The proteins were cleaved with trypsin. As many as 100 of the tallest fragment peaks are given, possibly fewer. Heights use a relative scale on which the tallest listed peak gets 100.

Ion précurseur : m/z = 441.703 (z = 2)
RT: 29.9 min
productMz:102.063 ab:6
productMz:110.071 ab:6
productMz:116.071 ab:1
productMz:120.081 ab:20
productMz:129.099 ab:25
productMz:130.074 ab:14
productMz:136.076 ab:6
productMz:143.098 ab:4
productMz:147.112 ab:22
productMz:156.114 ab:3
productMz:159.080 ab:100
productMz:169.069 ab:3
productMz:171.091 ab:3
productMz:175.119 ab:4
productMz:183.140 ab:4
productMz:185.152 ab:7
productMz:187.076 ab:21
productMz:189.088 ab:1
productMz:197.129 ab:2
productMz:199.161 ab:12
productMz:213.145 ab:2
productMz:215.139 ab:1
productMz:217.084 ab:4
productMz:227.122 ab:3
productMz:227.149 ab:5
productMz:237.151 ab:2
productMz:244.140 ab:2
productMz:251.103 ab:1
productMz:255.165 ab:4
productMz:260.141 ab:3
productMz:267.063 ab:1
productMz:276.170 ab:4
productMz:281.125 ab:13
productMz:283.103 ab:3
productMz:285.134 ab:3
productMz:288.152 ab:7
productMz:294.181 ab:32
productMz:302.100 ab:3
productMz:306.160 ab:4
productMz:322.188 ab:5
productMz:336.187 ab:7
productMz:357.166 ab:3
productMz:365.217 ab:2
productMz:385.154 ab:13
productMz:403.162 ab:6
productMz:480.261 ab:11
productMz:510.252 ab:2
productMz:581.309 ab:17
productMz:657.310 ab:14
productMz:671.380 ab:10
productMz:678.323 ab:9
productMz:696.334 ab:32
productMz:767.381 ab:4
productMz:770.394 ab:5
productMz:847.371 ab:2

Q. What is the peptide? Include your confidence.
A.
#1 DADTWFK (0.99)

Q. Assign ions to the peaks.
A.
294.181: y2
696.334: y5
147.112: y1
120.081: immonium F
581.309: y4
480.261: y3
678.323: y5-H2O
403.162: int. DTW
767.381: y6
276.170: y2-H2O
302.100: b3

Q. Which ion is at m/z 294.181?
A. Identity of m/z 294.181: y2 - the last 2 residues (FK), charge 1+.